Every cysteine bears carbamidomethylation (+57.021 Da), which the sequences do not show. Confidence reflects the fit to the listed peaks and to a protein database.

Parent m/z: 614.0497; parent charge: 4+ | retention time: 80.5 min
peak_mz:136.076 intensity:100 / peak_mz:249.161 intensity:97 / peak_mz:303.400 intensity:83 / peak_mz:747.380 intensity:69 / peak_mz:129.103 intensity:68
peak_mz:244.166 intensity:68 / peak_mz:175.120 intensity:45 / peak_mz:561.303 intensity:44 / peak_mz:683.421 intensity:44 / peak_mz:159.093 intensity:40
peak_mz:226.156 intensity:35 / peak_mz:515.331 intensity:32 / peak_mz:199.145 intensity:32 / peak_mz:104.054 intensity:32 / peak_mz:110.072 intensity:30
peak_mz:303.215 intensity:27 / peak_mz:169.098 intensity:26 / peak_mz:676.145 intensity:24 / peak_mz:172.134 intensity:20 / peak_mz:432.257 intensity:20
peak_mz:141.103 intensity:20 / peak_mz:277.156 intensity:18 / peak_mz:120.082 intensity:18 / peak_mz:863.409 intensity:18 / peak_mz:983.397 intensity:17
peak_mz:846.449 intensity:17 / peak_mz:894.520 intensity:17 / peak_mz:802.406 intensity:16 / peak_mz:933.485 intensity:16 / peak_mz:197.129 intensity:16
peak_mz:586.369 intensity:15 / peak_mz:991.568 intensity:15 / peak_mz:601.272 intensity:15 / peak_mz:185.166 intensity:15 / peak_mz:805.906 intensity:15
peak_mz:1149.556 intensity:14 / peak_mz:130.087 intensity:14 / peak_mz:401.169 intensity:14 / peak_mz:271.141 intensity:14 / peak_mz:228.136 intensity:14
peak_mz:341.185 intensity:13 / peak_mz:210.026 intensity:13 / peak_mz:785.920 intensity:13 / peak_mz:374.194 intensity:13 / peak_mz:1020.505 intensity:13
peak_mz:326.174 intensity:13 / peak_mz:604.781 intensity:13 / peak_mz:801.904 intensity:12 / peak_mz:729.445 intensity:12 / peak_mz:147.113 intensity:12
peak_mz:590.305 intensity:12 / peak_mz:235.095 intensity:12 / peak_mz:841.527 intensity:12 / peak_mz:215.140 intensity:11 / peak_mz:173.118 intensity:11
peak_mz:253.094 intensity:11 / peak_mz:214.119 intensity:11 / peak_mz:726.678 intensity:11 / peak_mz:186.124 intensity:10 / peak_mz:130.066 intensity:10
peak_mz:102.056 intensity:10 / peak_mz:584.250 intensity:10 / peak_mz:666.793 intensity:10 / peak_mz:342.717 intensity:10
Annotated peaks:
* 175.120 = y1 +R
* 303.215 = y2 +K
* 432.257 = y3 +E
* 561.303 = y4 +E
* 747.380 = y5 +W
* 374.194 = y5++
* 846.449 = y6 +V
* 933.485 = y7 +S
* 1020.505 = y8 +S
* 1149.556 = y9 +E
* 277.156 = b2 +IY
* 249.161 = a2
* 584.250 = PAHDY internal
* 102.056 = Imm-E
* 104.054 = Imm-M
* 110.072 = Imm-H
* 136.076 = Imm-Y
* 159.093 = Imm-W
Top candidate: IYPAHDYKGQMESSVWEEKR
Reliability: 99%
Calculated mass: 2452.1481 Da
Explained intensity: 40%
Taxon: Drosophila melanogaster
Residues the ladder does not order: I1-Y2, P3-M11

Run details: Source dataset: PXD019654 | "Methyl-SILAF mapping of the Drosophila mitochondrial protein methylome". Sample from Drosophila melanogaster. The protein sample was treated with trypsin for digestion. Ions fragmented via HCD.